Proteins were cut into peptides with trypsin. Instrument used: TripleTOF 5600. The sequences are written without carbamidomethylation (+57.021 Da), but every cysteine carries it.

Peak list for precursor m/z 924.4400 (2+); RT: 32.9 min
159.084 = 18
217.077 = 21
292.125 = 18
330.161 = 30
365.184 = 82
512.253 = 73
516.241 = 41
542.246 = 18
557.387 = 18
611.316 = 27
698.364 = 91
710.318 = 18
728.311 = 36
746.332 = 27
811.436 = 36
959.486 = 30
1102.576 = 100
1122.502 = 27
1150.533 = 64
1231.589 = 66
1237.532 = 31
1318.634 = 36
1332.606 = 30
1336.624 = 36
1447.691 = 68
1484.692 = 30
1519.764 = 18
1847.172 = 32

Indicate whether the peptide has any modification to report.
Yes. Present: oxidation on M15.

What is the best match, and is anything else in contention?
DLTADTEYQISVFAM(ox)K
Conf.: 0.99

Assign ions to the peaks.
* 330.161 = b3+
* 365.184 = y3+
* 512.253 = y4+
* 611.316 = y5+
* 698.364 = y6+
* 728.311 = b7-H2O+
* 746.332 = b7+
* 811.436 = y7+
* 1102.576 = y9+
* 1150.533 = b10+
* 1231.589 = y10+
* 1318.634 = b12-H2O+
* 1336.624 = b12+
* 1447.691 = y12+

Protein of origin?
Collagen alpha-1(XII) chain (Col12a1, Q60847), residues 393 to 408.

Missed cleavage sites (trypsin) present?
None.

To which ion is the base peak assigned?
The annotation at m/z 1102.576 is y9+, which stands for the last 9 residues (YQISVFAMK), charge 1+.